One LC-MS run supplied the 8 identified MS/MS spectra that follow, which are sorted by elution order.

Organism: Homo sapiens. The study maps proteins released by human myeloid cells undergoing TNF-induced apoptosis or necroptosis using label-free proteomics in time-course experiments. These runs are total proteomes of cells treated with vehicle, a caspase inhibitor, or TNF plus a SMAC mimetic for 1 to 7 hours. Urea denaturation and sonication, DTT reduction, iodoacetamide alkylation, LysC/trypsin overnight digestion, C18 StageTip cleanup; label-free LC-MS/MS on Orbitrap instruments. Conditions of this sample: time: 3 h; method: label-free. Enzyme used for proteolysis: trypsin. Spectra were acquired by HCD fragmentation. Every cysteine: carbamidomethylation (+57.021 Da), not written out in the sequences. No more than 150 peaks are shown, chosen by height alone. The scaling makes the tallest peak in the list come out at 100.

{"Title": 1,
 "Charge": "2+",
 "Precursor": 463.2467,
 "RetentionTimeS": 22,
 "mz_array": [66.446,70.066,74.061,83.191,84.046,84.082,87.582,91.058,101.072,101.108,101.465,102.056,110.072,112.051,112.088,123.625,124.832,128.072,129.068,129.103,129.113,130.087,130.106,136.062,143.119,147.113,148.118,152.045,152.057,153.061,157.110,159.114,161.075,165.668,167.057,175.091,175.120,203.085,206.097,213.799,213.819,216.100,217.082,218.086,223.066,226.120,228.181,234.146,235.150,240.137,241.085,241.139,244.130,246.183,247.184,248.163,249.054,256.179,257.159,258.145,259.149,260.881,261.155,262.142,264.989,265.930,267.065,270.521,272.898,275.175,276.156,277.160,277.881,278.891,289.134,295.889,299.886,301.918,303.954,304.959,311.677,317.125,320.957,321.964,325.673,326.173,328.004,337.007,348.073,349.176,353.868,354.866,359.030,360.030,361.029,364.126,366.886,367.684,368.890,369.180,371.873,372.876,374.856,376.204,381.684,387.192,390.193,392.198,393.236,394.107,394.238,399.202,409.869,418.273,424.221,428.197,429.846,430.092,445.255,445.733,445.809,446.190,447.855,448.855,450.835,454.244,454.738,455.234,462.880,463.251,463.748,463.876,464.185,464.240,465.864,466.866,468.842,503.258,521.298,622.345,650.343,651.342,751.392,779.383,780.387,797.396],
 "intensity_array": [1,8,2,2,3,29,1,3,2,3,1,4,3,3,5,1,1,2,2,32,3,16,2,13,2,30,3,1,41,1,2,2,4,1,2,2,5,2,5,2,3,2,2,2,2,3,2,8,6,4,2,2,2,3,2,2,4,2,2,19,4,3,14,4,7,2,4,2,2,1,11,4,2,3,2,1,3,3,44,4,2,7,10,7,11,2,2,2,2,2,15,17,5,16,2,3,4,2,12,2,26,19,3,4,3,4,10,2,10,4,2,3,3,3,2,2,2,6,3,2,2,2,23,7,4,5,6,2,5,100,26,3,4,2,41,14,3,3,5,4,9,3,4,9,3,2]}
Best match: RVHQEEK, fairly confident, 90%
Modified residues: none | Precursor error: +1.2 ppm | Bond coverage: 5 of 6
What each peak is:
84.046 imm(E-H2O)
84.082 imm(K-NH3)
101.072 imm(Q)
101.108 imm(K)
102.056 imm(E)
110.072 imm(H)
112.088 imm(R-NH3)
129.103 y1-H2O+
129.113 a1+
130.087 y1-NH3+
130.106 y1-H2O+ iso1
147.113 y1+
148.118 y1+ iso1
228.181 a2+
256.179 b2+
258.145 y2-H2O+
259.149 y2-H2O+ iso1
261.155 b4++
276.156 y2+
277.160 y2+ iso1
325.673 b5++
326.173 b5++ iso1
376.204 b3-NH3+
381.684 b6-NH3++
387.192 y3-H2O+
390.193 b6++
393.236 b3+
394.238 b3+ iso1
454.244 precursor-H2O++
454.738 precursor-NH3++
463.251 precursor++
463.748 precursor++ iso1
521.298 b4+
622.345 a5+
650.343 b5+
651.342 b5+ iso1
751.392 a6+
779.383 b6+
780.387 b6+ iso1

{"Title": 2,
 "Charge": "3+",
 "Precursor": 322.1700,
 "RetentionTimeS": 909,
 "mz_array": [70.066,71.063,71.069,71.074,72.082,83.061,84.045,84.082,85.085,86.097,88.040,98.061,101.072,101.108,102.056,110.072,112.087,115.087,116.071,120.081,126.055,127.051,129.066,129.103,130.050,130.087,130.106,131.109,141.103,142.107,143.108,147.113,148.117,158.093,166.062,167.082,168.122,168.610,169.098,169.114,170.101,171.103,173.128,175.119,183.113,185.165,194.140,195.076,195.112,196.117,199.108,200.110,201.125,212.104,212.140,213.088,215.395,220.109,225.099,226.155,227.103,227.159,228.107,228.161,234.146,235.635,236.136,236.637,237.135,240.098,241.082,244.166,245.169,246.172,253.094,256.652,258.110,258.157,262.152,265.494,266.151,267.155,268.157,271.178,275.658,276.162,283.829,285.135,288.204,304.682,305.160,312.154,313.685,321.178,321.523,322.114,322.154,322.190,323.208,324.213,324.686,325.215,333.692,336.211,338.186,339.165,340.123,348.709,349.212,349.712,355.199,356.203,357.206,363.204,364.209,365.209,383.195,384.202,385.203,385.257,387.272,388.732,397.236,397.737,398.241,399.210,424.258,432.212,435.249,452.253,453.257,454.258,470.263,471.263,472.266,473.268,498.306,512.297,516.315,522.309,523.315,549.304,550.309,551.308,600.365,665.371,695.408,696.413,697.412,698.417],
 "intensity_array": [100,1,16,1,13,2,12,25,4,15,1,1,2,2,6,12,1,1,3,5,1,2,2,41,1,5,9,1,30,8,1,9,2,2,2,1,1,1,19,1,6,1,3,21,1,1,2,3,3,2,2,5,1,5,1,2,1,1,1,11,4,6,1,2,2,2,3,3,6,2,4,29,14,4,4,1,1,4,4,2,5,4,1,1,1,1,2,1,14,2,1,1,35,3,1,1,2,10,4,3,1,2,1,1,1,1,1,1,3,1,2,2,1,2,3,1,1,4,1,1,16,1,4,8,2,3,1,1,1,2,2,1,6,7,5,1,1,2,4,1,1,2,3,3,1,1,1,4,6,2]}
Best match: DHSILHSR, fairly confident, 90%
Modified residues: none | Precursor error: -0.5 ppm | Bond coverage: 7 of 7
What each peak is:
86.097 imm(L/I)
88.040 a1+
110.072 imm(H)
112.087 imm(R-NH3)
127.051 b2++
158.093 y1-NH3+
175.119 y1+
200.110 y3++
225.099 a2+
253.094 b2+
256.652 y4++
262.152 y2+
283.829 y7+++
304.682 y5-NH3++
340.123 b3+
399.210 y3+
512.297 y4+

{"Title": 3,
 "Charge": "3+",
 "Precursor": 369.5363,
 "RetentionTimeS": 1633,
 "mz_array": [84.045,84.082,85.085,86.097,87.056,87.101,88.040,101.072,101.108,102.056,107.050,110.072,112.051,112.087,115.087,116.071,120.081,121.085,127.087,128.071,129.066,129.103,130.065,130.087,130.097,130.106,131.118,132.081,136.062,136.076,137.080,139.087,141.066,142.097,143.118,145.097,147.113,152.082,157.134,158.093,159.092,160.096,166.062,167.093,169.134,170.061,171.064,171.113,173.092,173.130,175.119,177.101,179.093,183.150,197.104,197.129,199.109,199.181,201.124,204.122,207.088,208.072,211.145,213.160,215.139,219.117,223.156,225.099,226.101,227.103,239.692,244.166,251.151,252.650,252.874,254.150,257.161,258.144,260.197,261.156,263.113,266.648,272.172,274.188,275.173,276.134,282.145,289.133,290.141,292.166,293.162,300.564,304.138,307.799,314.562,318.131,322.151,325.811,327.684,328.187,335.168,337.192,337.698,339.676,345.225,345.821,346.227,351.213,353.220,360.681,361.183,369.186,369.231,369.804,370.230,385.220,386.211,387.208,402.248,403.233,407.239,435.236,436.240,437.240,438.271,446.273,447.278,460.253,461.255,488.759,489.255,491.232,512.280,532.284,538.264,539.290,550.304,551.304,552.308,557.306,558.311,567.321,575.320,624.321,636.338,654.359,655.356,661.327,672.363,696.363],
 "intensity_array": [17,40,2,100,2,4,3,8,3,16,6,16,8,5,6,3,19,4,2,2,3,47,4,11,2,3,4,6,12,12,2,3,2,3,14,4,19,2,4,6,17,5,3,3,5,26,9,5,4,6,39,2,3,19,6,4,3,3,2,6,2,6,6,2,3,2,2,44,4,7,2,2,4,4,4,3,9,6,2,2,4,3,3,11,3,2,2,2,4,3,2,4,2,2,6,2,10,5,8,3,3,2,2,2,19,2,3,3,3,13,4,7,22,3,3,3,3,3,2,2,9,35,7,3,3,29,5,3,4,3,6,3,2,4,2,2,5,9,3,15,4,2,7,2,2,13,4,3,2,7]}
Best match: SHPLPETAVR, confident, 99%
Modified residues: none | Precursor error: -0.8 ppm | Bond coverage: 8 of 9
What each peak is:
84.045 imm(E-H2O)
86.097 imm(L/I)
87.101 imm(L/I) iso1
102.056 imm(E)
110.072 imm(H)
112.087 imm(R-NH3)
143.118 internal AV-CO
145.097 internal TA-CO
158.093 y1-NH3+
171.113 internal AV
173.092 internal TA
175.119 y1+
183.150 internal PL-CO
197.104 a2+
199.109 internal PE-CO
207.088 b2-H2O+
211.145 internal PL
225.099 b2+
226.101 b2+ iso1
227.103 internal PE
257.161 y2-NH3+
266.648 b5++
274.188 y2+
304.138 b3-H2O+
322.151 b3+
327.684 y6-H2O++
328.187 y6-H2O++ iso1
345.225 y3+
346.227 y3+ iso1
407.239 a4+
435.236 b4+
436.240 b4+ iso1
437.240 internal PLPE
446.273 y4+
447.278 y4+ iso1
532.284 b5+
557.306 y5-H2O+
558.311 y5-H2O+ iso1
575.320 y5+
654.359 y6-H2O+
655.356 y6-H2O+ iso1
661.327 b6+
672.363 y6+

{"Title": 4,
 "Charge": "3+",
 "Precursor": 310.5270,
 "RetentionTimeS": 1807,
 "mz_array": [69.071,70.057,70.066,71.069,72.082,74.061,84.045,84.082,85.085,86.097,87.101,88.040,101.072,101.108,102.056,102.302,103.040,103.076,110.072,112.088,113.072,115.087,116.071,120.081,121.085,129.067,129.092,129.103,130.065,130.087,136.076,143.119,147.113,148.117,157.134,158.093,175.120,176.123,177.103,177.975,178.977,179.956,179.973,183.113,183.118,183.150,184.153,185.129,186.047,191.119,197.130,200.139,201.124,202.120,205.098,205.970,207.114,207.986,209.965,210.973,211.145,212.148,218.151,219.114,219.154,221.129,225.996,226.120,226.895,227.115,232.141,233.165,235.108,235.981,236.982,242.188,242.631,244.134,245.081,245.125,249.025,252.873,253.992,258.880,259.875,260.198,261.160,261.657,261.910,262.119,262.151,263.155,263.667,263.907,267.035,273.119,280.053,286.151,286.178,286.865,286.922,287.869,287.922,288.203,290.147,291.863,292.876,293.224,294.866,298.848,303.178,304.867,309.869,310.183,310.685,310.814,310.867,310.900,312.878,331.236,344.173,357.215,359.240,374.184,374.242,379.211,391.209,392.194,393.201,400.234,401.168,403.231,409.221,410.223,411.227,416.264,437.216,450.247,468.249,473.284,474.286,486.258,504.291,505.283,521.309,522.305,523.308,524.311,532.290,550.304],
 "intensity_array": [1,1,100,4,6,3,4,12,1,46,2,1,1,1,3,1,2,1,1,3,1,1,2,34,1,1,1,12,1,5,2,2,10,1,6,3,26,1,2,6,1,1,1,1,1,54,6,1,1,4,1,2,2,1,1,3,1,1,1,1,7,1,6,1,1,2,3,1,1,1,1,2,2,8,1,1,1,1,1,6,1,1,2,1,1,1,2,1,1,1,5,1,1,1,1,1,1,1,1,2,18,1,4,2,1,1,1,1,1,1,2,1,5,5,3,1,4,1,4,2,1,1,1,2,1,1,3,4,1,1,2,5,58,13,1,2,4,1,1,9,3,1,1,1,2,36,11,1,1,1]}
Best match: LKDELIAK, fairly confident, 90%
Modified residues: none | Precursor error: -0.2 ppm | Bond coverage: 6 of 7
What each peak is:
74.061 y1++
84.045 imm(E-H2O)
84.082 imm(K-NH3)
85.085 imm(K-NH3) iso1
86.097 imm(L/I)
87.101 imm(L/I) iso1
88.040 imm(D)
101.108 imm(K)
102.056 imm(E)
129.103 y1-H2O+
130.087 y1-NH3+
147.113 y1+
148.117 y1+ iso1
200.139 y2-H2O+
201.124 y2-NH3+
218.151 y2+
219.154 y2+ iso1
242.188 b2+
331.236 y3+
357.215 b3+
400.234 y7-NH3++
468.249 b4-H2O+
486.258 b4+

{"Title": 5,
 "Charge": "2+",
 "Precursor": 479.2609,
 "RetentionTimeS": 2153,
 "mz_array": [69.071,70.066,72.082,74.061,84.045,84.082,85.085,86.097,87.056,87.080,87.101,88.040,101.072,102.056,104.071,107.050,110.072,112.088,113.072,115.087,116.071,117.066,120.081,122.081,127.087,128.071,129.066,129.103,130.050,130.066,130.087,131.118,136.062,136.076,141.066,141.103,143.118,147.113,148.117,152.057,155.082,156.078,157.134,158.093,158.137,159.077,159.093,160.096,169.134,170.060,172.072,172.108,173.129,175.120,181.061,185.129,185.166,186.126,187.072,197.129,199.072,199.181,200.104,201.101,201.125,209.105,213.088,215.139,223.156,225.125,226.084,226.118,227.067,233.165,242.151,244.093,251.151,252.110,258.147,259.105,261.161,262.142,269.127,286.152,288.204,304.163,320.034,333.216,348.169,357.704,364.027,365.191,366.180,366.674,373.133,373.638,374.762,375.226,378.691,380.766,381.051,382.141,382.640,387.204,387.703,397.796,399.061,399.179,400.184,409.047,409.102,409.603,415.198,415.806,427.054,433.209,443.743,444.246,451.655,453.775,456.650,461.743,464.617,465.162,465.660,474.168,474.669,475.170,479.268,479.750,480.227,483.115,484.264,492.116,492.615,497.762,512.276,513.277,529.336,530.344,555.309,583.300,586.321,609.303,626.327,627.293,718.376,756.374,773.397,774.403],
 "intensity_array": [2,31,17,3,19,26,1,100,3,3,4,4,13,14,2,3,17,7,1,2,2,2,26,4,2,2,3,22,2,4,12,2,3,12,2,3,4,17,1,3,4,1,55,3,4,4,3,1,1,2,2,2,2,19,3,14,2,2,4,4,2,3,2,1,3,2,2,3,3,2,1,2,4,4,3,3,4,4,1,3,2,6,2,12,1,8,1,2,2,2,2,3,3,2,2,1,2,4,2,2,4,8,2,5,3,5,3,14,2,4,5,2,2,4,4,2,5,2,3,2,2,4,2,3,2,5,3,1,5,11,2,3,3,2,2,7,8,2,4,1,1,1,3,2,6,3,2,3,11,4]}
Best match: ALFNHIDK, confident, 99%
Modified residues: none | Precursor error: -0.7 ppm | Bond coverage: 6 of 7
What each peak is:
84.082 imm(K-NH3)
85.085 imm(K-NH3) iso1
86.097 imm(L/I)
87.056 imm(N)
87.101 imm(L/I) iso1
88.040 imm(D)
110.072 imm(H)
120.081 imm(F)
129.103 y1-H2O+
130.087 y1-NH3+
147.113 y1+
148.117 y1+ iso1
157.134 a2+
158.137 a2+ iso1
185.129 b2+
223.156 internal HI-CO
233.165 internal LF-CO
251.151 internal HI
252.110 internal NH
261.161 internal LF
262.142 y2+
366.180 internal HID
375.226 y3+
378.691 y6-NH3++
387.204 y6++
387.703 y6++ iso1
399.179 internal FNH
400.184 internal FNH iso1
443.743 y7++
444.246 y7++ iso1
555.309 a5+
583.300 b5+
609.303 y5-NH3+
626.327 y5+
756.374 y6-NH3+
773.397 y6+
774.403 y6+ iso1

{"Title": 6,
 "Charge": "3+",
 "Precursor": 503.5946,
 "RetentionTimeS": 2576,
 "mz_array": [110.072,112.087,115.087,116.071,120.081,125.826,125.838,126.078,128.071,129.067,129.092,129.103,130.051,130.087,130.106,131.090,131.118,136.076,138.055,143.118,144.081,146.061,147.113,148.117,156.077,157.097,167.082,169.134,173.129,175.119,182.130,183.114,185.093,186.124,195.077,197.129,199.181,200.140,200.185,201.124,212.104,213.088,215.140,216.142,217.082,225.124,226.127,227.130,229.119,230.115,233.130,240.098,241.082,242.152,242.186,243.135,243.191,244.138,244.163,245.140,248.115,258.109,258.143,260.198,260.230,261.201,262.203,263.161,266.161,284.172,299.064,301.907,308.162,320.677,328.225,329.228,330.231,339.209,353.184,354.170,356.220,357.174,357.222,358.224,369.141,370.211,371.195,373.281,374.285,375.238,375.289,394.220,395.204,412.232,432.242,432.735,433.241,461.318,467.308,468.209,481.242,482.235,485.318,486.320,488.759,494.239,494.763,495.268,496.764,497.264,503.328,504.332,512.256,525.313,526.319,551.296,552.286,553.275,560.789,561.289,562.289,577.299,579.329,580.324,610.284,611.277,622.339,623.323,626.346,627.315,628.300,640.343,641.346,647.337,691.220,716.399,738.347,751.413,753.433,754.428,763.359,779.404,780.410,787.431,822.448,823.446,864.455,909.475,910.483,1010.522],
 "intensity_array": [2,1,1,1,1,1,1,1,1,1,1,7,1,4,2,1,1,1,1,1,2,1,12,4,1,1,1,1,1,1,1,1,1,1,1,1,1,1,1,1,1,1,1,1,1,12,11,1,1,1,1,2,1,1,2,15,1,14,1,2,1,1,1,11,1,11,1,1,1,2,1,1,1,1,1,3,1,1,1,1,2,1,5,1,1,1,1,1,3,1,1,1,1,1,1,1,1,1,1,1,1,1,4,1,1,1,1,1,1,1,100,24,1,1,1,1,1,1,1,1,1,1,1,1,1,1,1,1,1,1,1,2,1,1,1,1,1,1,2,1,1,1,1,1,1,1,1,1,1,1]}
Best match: QELQEQLDLQHK, confident, 99%
Modified residues: none | Precursor error: -0.7 ppm | Bond coverage: 10 of 11
What each peak is:
110.072 imm(H)
129.103 y1-H2O+
130.087 y1-NH3+
130.106 y1-H2O+ iso1
131.090 y1-NH3+ iso1
147.113 y1+
148.117 y1+ iso1
230.115 a2+
240.098 b2-H2O+
241.082 b2-NH3+
258.109 b2+
263.161 y4++
266.161 y2-H2O+
284.172 y2+
320.677 y5++
353.184 b3-H2O+
354.170 b3-NH3+
371.195 b3+
394.220 y3-H2O+
395.204 y3-NH3+
412.232 y3+
432.242 y7-H2O++
432.735 y7-NH3++
433.241 y7-NH3++ iso1
481.242 b4-H2O+
482.235 b4-NH3+
494.239 internal DLQH
496.764 y8-H2O++
497.264 y8-NH3++
525.313 y4+
526.319 y4+ iso1
560.789 y9-H2O++
561.289 y9-NH3++
610.284 b5-H2O+
611.277 b5-NH3+
622.339 y5-H2O+
623.323 y5-NH3+
626.346 y10++
628.300 b5+
640.343 y5+
641.346 y5+ iso1
738.347 b6-H2O+
753.433 y6+
864.455 y7-NH3+
1010.522 y8+

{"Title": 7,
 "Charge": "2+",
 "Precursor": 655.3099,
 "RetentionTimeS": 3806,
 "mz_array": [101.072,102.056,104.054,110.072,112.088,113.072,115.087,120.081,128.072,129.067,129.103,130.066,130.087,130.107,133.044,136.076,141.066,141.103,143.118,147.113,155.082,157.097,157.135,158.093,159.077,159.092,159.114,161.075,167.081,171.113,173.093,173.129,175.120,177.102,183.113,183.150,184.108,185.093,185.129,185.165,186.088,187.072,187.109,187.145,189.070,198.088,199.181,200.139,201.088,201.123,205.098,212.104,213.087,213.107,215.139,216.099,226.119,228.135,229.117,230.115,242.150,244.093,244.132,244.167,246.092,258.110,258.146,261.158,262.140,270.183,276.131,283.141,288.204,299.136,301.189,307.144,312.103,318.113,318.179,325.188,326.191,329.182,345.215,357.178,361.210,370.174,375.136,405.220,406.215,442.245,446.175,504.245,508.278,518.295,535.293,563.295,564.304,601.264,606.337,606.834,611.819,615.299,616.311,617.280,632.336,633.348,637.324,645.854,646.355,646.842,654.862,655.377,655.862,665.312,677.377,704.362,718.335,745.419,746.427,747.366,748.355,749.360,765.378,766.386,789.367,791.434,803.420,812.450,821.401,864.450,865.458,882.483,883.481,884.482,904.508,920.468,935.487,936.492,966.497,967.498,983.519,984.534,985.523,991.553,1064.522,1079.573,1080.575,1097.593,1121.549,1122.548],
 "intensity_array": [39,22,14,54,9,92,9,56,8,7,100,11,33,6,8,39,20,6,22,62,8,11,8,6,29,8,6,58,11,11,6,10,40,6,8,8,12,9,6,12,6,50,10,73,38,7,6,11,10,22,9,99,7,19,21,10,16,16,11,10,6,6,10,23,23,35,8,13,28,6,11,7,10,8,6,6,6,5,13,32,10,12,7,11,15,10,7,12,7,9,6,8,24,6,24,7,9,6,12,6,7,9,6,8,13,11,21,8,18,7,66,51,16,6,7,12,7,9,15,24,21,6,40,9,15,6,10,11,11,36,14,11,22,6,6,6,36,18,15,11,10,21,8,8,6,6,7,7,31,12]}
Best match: GMGEAVQEFVDK, confident, 99%
Modified residues: none | Precursor error: +2.5 ppm | Bond coverage: 10 of 11
What each peak is:
101.072 imm(Q)
102.056 imm(E)
104.054 imm(M)
120.081 imm(F)
129.103 y1-H2O+
130.087 y1-NH3+
130.107 y1-H2O+ iso1
147.113 y1+
161.075 a2+
189.070 b2+
244.132 y2-H2O+
246.092 b3+
258.110 internal GEA
262.140 y2+
318.113 internal MGE
357.178 internal VQE
361.210 y3+
375.136 b4+
446.175 b5+
504.245 internal VQEF
508.278 y4+
637.324 y5+
747.366 y6-H2O+
748.355 y6-NH3+
749.360 y6-NH3+ iso1
765.378 y6+
766.386 y6+ iso1
864.450 y7+
865.458 y7+ iso1
935.487 y8+
936.492 y8+ iso1
1064.522 y9+
1121.549 y10+
1122.548 y10+ iso1

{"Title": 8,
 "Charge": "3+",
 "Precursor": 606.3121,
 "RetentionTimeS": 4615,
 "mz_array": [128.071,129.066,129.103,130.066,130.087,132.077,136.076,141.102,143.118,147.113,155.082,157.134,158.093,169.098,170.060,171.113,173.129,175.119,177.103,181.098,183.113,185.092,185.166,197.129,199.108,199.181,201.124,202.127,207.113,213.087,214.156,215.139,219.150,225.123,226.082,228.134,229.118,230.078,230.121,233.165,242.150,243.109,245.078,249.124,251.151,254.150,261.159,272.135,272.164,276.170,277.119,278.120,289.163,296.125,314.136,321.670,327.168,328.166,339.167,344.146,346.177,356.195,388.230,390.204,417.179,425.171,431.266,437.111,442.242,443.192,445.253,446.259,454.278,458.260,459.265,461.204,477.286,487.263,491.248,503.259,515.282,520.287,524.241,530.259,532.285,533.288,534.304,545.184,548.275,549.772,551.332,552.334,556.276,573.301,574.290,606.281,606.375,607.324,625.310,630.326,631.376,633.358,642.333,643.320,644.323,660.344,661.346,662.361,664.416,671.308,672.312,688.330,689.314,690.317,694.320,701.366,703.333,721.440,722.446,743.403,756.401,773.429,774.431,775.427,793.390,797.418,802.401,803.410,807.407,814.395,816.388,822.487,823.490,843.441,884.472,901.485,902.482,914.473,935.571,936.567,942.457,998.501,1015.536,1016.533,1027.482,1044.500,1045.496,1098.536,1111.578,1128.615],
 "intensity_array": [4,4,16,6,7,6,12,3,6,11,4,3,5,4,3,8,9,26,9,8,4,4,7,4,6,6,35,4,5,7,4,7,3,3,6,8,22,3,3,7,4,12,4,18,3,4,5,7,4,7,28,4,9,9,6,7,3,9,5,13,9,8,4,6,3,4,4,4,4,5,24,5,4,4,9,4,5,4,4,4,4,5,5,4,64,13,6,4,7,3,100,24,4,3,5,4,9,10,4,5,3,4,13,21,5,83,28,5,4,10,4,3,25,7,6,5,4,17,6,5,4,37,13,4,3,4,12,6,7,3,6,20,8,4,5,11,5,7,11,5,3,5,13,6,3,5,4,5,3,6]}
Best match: VEDPTFLNQLQSGVNR, confident, 99%
Modified residues: none | Precursor error: +1.6 ppm | Bond coverage: 12 of 15
What each peak is:
158.093 y1-NH3+
171.113 internal PT-CO
175.119 y1+
181.098 internal PT-H2O
185.092 internal DP-CO
199.108 internal PT
201.124 a2+
202.127 a2+ iso1
213.087 internal DP
214.156 internal QL-CO
228.134 internal LN
229.118 b2+
230.121 b2+ iso1
233.165 internal FL-CO
242.150 internal QL
243.109 internal NQ
245.078 internal ED
249.124 internal TF
261.159 internal FL
272.135 y2-NH3+
289.163 y2+
296.125 internal DPT-H2O
314.136 internal DPT
321.670 y6-H2O++
328.166 internal PTF-H2O
344.146 b3+
346.177 internal PTF
356.195 internal LNQ
388.230 y3+
442.242 y8-H2O++
445.253 y4+
446.259 y4+ iso1
461.204 internal DPTF
503.259 internal FLNQ
524.241 b5-H2O+
532.285 y5+
533.288 y5+ iso1
573.301 internal PTFLN
642.333 y6-H2O+
643.320 y6-NH3+
644.323 y6-NH3+ iso1
660.344 y6+
661.346 y6+ iso1
671.308 b6-H2O+
672.312 b6-H2O+ iso1
689.314 b6+
690.317 b6+ iso1
701.366 internal PTFLNQ
756.401 y7-NH3+
773.429 y7+
774.431 y7+ iso1
802.401 b7+
803.410 b7+ iso1
901.485 y8+
902.482 y8+ iso1
998.501 y9-NH3+
1015.536 y9+
1016.533 y9+ iso1
1027.482 b9-NH3+
1044.500 b9+
1045.496 b9+ iso1
1111.578 y10-NH3+
1128.615 y10+